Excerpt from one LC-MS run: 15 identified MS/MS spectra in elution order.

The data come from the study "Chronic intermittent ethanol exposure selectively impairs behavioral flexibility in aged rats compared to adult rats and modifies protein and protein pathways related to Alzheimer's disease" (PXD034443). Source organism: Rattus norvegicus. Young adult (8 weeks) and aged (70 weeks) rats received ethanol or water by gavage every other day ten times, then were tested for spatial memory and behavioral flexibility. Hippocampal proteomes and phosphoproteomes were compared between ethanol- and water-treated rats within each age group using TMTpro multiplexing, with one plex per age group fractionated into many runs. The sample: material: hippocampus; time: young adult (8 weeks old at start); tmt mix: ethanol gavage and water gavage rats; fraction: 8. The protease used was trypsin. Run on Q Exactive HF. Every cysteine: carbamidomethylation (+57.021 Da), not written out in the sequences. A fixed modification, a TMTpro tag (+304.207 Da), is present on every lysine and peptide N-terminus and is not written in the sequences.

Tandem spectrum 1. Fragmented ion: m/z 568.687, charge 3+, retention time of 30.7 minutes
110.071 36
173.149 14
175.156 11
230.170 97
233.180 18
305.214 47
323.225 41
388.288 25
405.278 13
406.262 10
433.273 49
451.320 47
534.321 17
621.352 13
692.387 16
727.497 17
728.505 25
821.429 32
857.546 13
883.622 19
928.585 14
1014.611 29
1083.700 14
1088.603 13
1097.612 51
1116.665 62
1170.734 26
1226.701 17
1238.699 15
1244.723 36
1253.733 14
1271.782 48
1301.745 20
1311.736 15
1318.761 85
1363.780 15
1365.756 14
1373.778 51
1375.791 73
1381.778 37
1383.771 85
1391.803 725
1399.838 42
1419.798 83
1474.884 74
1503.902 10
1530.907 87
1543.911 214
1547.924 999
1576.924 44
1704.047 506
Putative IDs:
1. QTSAEKK, probability 90%
Intensity explained: 21% | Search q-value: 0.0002
Explained peaks: {"p": 1704.047, "b1": 433.273, "y6": 1271.782, "tag ion": 305.214, "y1": 451.320, "b5": 821.429, "y5": 1170.734, "y2": 883.622, "b2": 534.321, "b4": 692.387, "b6": 1253.733, "y4": 1083.700, "b3": 621.352, "a1": 405.278}

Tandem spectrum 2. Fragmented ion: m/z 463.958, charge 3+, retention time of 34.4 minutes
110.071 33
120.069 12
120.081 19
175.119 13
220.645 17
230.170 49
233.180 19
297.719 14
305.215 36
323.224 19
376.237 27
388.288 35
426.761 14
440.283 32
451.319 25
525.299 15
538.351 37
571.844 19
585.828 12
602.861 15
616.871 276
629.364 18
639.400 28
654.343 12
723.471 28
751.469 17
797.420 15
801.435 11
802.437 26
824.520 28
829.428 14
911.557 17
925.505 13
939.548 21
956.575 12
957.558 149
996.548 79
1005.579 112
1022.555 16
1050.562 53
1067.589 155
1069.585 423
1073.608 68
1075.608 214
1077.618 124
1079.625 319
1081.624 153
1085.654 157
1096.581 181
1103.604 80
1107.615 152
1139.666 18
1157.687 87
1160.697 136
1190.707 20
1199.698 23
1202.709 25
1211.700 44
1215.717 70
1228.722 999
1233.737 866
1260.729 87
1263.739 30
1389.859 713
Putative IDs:
1. ISVFTSK, probability 90%
Intensity explained: 14% | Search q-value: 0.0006
Explained peaks: {"p": 1389.859, "y2": 538.351, "tag ion": 305.215, "a4": 723.471, "y3": 639.400, "y1": 451.319, "b6": 939.548, "F immonium": 120.081, "b4": 751.469, "a6": 911.557}

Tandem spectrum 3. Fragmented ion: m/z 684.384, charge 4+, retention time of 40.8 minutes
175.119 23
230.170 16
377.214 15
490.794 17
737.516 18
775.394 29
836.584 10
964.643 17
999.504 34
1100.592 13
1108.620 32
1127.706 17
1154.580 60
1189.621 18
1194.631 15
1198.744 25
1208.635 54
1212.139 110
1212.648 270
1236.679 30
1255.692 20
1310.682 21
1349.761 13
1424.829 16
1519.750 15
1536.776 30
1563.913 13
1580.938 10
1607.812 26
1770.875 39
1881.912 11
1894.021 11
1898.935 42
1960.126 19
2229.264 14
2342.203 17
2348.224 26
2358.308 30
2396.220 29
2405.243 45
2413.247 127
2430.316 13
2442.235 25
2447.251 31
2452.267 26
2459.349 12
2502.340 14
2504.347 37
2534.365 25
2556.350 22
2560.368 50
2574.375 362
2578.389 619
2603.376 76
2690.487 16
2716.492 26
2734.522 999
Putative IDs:
1. KVQYAPERPGPQPTAETTR, probability 99%
Intensity explained: 41% | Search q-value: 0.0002
Explained peaks: {"p": 2734.522, "y11": 1154.580, "y17": 1898.935, "y16": 1770.875, "y18^2+": 999.504, "b16": 2358.308, "y14": 1536.776, "y7": 775.394, "y15": 1607.812, "b5": 1198.744, "y1": 175.119, "y12": 1310.682, "b12": 1960.126, "b1": 737.516, "b3": 964.643, "b4": 1127.706, "b7": 1424.829, "y3": 377.214, "y14-NH3": 1519.750, "b15": 2229.264, "b8-NH3": 1563.913, "b17": 2459.349, "y17-NH3": 1881.912, "b2": 836.584, "b8": 1580.938}

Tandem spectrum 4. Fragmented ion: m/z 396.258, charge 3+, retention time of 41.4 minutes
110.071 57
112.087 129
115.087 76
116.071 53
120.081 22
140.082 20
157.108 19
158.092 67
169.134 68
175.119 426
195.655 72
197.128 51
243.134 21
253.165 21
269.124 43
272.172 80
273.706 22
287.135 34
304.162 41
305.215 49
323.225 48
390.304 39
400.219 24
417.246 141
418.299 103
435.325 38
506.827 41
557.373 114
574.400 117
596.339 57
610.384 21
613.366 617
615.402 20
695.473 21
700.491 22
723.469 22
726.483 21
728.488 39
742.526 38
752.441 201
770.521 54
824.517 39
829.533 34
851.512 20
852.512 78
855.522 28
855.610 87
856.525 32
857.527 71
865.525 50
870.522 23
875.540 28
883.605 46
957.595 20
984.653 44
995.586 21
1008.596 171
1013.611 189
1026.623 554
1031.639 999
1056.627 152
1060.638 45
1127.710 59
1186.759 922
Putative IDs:
1. IRPVIER, probability 98%
Intensity explained: 49% | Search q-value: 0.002
Explained peaks: {"p": 1186.759, "y5": 613.366, "y1": 175.119, "y6-NH3": 752.441, "y3": 417.246, "R-NH3 immonium": 112.087, "b2": 574.400, "b2-NH3": 557.373, "b1": 418.299, "a5": 855.610, "y1-NH3": 158.092, "y5-NH3": 596.339, "b4": 770.521, "tag ion": 305.215, "b5": 883.605, "b6^2+": 506.827, "y2": 304.162, "a1": 390.304, "a4": 742.526, "y2-NH3": 287.135, "y3-NH3": 400.219, "y1-H2O": 157.108}

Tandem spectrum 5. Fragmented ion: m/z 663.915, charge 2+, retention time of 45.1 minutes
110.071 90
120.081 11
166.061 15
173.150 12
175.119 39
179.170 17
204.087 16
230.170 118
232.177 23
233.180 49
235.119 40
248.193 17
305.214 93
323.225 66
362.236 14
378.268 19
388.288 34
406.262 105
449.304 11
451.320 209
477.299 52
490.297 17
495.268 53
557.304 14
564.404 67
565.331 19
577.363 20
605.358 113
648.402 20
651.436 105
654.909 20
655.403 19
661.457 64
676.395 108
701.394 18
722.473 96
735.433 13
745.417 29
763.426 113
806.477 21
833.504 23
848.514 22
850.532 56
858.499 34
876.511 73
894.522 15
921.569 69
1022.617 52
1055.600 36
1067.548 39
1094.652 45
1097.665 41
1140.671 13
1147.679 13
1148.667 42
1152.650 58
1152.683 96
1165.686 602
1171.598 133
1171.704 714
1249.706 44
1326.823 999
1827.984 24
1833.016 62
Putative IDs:
1. TAQASLK, probability 99%
Intensity explained: 47% | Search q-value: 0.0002
Explained peaks: {"p": 1326.823, "y1": 451.320, "b3": 605.358, "b5": 763.426, "b4": 676.395, "b1": 406.262, "y3": 651.436, "y4": 722.473, "tag ion": 305.214, "b6": 876.511, "y6": 921.569, "y2": 564.404, "y5": 850.532, "b2": 477.299, "b6-H2O": 858.499, "b5-H2O": 745.417, "y5-NH3": 833.504, "a6": 848.514, "p-H2O^2+": 654.909, "a4": 648.402, "a3": 577.363, "p-NH3^2+": 655.403, "a1": 378.268, "a5": 735.433, "a2": 449.304}

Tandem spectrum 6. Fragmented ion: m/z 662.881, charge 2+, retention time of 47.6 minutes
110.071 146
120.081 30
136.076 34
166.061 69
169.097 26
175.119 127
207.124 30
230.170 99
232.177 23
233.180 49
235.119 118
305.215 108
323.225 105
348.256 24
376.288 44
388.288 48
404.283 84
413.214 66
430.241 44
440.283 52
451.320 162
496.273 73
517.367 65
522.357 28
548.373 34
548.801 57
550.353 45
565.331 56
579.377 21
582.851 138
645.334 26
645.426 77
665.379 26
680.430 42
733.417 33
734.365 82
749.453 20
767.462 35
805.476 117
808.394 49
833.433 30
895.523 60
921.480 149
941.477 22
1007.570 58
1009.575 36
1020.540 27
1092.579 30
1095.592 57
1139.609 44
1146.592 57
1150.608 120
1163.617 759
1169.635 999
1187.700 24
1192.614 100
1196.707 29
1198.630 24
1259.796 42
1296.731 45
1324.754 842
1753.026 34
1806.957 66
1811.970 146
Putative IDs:
1. VIYSQPSAR, probability 90%
Intensity explained: 28% | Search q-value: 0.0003
Explained peaks: {"p": 1324.754, "y8": 921.480, "y1": 175.119, "tag ion": 305.215, "b1": 404.283, "y4-NH3": 413.214, "b2": 517.367, "b5": 895.523, "y7": 808.394, "a1": 376.288, "y4": 430.241, "b3": 680.430, "b4": 767.462, "Y immonium": 136.076, "y6": 645.334, "b4-H2O": 749.453}

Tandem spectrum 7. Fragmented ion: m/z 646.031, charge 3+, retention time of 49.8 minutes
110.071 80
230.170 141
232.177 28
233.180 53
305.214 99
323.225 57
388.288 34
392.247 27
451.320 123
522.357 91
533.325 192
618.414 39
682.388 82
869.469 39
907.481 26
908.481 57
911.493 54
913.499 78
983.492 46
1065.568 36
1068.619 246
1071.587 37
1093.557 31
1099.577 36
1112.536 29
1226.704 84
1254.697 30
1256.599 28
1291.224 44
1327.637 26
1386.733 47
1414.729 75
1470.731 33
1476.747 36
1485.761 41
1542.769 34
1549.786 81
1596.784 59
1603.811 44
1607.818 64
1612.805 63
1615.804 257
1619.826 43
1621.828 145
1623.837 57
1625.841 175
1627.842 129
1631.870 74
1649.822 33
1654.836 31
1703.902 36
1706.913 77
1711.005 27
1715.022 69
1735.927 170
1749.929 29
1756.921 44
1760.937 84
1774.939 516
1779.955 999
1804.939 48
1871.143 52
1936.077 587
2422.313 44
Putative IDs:
1. SKEDWCAK, probability 90%
Intensity explained: 26% | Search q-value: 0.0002
Explained peaks: {"p": 1936.077, "b4": 1068.619, "y1": 451.320, "tag ion": 305.214, "y2": 522.357, "a5": 1226.704, "y3": 682.388, "b6": 1414.729, "a6": 1386.733, "y5": 983.492, "b7": 1485.761, "b5": 1254.697, "y6": 1112.536, "b1": 392.247}

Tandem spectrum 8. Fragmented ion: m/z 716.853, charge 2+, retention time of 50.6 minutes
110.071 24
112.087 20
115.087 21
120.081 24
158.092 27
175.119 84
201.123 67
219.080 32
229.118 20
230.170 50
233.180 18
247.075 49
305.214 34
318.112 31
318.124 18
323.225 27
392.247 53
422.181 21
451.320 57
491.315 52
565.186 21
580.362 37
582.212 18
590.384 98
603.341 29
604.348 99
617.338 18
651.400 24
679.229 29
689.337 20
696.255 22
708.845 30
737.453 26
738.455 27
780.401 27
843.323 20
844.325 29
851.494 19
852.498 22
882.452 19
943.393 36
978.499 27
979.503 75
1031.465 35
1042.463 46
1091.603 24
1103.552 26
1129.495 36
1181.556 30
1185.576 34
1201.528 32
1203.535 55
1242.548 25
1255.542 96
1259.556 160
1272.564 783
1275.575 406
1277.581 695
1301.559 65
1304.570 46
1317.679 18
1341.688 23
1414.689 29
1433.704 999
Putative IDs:
1. SVVFNCSCR, probability 90%
Intensity explained: 11% | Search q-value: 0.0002
Explained peaks: {"b3": 590.384, "y1": 175.119, "b1": 392.247, "b2": 491.315, "tag ion": 305.214, "y5-NH3": 679.229, "y1-NH3": 158.092, "b4": 737.453, "F immonium": 120.081, "y5": 696.255, "y3": 422.181, "y4-NH3": 565.186, "R-NH3 immonium": 112.087, "y6": 843.323, "b5": 851.494, "y2-NH3": 318.124, "y4": 582.212}

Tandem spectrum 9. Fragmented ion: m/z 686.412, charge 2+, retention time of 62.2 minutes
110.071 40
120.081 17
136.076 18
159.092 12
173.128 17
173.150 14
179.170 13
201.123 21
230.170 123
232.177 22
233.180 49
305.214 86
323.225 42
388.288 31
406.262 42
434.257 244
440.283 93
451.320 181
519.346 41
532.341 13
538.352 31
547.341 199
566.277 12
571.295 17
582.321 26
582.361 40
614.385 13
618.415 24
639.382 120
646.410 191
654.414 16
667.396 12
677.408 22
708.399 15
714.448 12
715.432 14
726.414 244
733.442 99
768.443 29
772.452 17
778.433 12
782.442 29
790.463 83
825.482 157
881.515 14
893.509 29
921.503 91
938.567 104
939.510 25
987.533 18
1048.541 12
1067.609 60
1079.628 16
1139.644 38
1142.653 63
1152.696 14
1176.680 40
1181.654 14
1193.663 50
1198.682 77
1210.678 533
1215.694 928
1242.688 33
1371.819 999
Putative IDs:
1. EIVSGMK, probability 99%
Intensity explained: 53% | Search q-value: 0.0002
Explained peaks: {"p": 1371.819, "b1": 434.257, "y4": 726.414, "b2": 547.341, "b3": 646.410, "y1": 451.320, "y5": 825.482, "y3": 639.382, "y6": 938.567, "b4": 733.442, "b6": 921.503, "tag ion": 305.214, "b5": 790.463, "a1": 406.262, "a2": 519.346, "y2": 582.361, "a6": 893.509, "a3": 618.415, "p-H2O^2+": 677.408, "b5-H2O": 772.452, "y4-H2O": 708.399, "b4-H2O": 715.432}

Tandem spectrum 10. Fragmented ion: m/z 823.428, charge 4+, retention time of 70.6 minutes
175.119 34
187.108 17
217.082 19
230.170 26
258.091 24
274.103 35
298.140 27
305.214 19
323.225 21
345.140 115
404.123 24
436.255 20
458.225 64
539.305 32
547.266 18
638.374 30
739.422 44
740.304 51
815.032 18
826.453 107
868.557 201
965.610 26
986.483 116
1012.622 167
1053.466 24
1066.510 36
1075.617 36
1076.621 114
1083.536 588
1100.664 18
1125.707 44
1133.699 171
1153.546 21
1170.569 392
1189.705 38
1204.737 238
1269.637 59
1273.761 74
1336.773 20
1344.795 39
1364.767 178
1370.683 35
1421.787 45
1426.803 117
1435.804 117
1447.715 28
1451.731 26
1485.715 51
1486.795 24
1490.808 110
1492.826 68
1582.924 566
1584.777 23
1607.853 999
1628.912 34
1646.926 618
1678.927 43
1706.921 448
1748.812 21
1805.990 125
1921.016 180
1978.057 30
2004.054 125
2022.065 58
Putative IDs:
1. MKPPAACAGDVVDTVSPCSTVNHLR, probability 99%
Intensity explained: 65% | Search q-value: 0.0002
Explained peaks: {"b10": 1607.853, "y9": 1083.536, "b11": 1706.921, "y10": 1170.569, "b6": 1204.737, "b2": 868.557, "b13": 1921.016, "b7": 1364.767, "b5": 1133.699, "b12": 1805.990, "b14-H2O": 2004.054, "b8": 1435.804, "y8": 986.483, "y7": 826.453, "b9": 1492.826, "y11": 1269.637, "b14": 2022.065, "y13": 1485.715, "y6": 739.422, "a11": 1678.927, "y9-NH3": 1066.510, "y12": 1370.683, "y1": 175.119, "y4": 539.305, "y5": 638.374, "b3": 965.610, "int. CAGD": 404.123, "int. PC": 258.091, "y14": 1584.777, "y10-NH3": 1153.546, "a7": 1336.773, "b1": 436.255, "int. DT": 217.082, "tag ion": 305.214, "int. VS": 187.108}

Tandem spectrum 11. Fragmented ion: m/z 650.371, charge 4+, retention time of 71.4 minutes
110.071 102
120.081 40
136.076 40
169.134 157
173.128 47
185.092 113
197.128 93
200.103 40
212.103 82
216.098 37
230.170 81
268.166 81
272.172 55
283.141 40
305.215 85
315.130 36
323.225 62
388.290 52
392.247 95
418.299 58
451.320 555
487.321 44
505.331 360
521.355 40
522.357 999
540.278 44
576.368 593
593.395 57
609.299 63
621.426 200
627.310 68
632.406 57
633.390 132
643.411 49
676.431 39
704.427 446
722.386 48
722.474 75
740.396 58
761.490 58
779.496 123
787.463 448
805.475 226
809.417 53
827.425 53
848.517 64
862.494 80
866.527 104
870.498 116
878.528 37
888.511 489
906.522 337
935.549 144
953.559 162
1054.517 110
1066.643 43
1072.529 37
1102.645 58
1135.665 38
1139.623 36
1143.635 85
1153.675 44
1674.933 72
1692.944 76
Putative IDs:
1. SIAQTTPVAGSQSLSSGTVAK, probability 99%
Intensity explained: 78% | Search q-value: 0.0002
Explained peaks: {"y2": 522.357, "b3": 576.368, "y1": 451.320, "b6-H2O": 888.511, "b5-H2O": 787.463, "b4": 704.427, "b2": 505.331, "b6": 906.522, "b5": 805.475, "y3": 621.426, "y7": 953.559, "int. PV-CO": 169.134, "y7-H2O": 935.549, "y5": 779.496, "y6": 866.527, "b1": 392.247, "int. PV": 197.128, "tag ion": 305.215, "int. PVA": 268.166, "y15": 1692.944, "y4": 722.474, "y15-H2O": 1674.933, "y6-H2O": 848.517, "y5-H2O": 761.490, "y13-NH3^2+": 740.396, "b8": 1102.645, "y9": 1153.675, "b2-H2O": 487.321, "int. PVAGSQ": 540.278, "y8": 1066.643, "int. AQ": 200.103, "a4": 676.431, "y9-H2O": 1135.665, "a6": 878.528, "int. SQ": 216.098}

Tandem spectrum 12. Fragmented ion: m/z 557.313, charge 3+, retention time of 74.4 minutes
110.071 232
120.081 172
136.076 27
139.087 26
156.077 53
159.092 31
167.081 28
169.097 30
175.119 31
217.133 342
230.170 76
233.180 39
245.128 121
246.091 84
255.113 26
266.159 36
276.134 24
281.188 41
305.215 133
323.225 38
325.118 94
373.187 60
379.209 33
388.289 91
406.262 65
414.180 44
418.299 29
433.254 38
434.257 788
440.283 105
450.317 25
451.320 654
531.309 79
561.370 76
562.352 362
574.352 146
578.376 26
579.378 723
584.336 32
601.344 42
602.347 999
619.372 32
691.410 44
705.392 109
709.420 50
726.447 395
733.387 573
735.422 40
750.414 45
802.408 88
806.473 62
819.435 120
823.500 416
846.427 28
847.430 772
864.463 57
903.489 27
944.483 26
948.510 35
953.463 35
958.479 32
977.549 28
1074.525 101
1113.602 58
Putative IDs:
1. EPAMNPFQK, probability 99%
Intensity explained: 82% | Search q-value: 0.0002
Explained peaks: {"b3": 602.347, "b1": 434.257, "b5": 847.430, "y2": 579.378, "y1": 451.320, "b4": 733.387, "y4": 823.500, "y3": 726.447, "y2-NH3": 562.352, "int. PF-CO": 217.133, "F immonium": 120.081, "a3": 574.352, "tag ion": 305.215, "int. PF": 245.128, "a5": 819.435, "a4": 705.392, "b7-NH3": 1074.525, "int. MN": 246.091, "b2": 531.309, "y2-H2O": 561.370, "a1": 406.262, "y4-NH3": 806.473, "int. PFQ": 373.187, "y3-NH3": 709.420, "int. PAMN": 414.180, "b3-H2O": 584.336, "int. PA": 169.097, "b6": 944.483, "int. FQ": 276.134}

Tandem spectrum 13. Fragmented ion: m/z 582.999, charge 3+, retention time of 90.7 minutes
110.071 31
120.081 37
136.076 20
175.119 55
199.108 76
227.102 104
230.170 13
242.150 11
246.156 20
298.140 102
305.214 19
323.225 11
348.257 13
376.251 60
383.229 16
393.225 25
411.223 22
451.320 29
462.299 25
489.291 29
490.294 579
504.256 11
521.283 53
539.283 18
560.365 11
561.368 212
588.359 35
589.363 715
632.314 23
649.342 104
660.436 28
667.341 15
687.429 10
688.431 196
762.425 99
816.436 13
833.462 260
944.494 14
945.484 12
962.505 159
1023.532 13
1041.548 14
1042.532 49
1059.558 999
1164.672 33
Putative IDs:
1. ANVVPEALQQFAR, probability 99%
Intensity explained: 94% | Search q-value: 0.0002
Explained peaks: {"y9": 1059.558, "b3": 589.363, "b2": 490.294, "y7": 833.462, "a3": 561.368, "b4": 688.431, "y8": 962.505, "y5": 649.342, "int. PE": 227.102, "int. PEA": 298.140, "y6": 762.425, "int. PE-CO": 199.108, "b1": 376.251, "y1": 175.119, "y4": 521.283, "y9-NH3": 1042.532, "F immonium": 120.081, "a4": 660.436, "a2": 462.299, "y3": 393.225, "y5-NH3": 632.314, "int. PEAL": 411.223, "y2": 246.156, "tag ion": 305.214, "int. PEALQ": 539.283, "int. PEALQQ": 667.341, "y8-H2O": 944.494, "y9-H2O": 1041.548, "y7-NH3": 816.436, "a1": 348.257, "y8-NH3": 945.484, "int. LQ": 242.150, "y4-NH3": 504.256}

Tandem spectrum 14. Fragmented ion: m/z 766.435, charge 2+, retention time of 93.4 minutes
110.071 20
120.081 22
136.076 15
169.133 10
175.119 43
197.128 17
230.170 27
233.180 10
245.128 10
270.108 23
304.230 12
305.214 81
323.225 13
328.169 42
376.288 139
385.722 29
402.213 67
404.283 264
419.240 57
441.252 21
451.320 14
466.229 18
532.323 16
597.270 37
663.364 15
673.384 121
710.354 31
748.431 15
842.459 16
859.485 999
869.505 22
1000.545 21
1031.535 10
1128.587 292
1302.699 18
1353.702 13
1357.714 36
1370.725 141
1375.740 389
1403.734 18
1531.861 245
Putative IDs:
1. VPGDPVMIPFR, probability 99%
Intensity explained: 76% | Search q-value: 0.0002
Explained peaks: {"y7": 859.485, "y10": 1128.587, "b1": 404.283, "p": 1531.861, "a1": 376.288, "b4": 673.384, "tag ion": 305.214, "y3-NH3": 402.213, "y3": 419.240, "y1": 175.119, "int. PVM": 328.169, "int. PGDPVM": 597.270, "int. PGD": 270.108, "F immonium": 120.081, "b6": 869.505, "b7": 1000.545, "int. PVMI": 441.252, "int. PGDPV": 466.229, "int. PV": 197.128, "y4": 532.323, "y7-NH3": 842.459, "y5": 663.364, "int. PV-CO": 169.133, "int. PF": 245.128, "y9": 1031.535}

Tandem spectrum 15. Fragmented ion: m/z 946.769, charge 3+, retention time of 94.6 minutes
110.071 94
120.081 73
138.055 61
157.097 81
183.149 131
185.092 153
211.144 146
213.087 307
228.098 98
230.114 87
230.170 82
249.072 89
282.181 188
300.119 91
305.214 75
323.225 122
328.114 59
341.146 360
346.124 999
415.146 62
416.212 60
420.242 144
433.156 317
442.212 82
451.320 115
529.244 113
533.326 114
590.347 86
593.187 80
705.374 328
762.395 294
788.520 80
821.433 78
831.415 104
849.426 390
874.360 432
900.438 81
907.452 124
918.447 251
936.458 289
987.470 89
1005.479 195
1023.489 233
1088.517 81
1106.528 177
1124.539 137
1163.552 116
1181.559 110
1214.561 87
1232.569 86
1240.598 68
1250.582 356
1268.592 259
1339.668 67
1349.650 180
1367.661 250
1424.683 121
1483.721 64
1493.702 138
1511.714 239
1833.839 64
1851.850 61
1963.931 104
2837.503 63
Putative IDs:
1. DLGDGSSSTGSVGSPDQLPLACSPDD, probability 99%
Intensity explained: 85% | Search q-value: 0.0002
Explained peaks: {"y3": 346.124, "y8": 874.360, "b6": 849.426, "int. PDQ": 341.146, "b11-H2O": 1250.582, "b4": 705.374, "y4": 433.156, "int. PD": 213.087, "b5": 762.395, "b7": 936.458, "b11": 1268.592, "b7-H2O": 918.447, "b12": 1367.661, "b14": 1511.714, "b8": 1023.489, "b8-H2O": 1005.479, "int. PLA": 282.181, "b12-H2O": 1349.650, "b9-H2O": 1106.528, "int. SP": 185.092, "int. LP": 211.144, "b1": 420.242, "b14-H2O": 1493.702, "b9": 1124.539, "int. LP-CO": 183.149, "b13": 1424.683, "b10-H2O": 1163.552, "b2": 533.326, "int. PLACS": 529.244, "b10": 1181.559, "b6-H2O": 831.415, "int. SPD": 300.119, "y2": 249.072, "b3": 590.347, "int. PLAC": 442.212, "int. VG": 157.097, "y5": 593.187, "a6": 821.433, "tag ion": 305.214, "a11": 1240.598, "a12": 1339.668, "b17-H2O": 1833.839, "a14": 1483.721, "y4-H2O": 415.146, "b17": 1851.850, "y3-H2O": 328.114}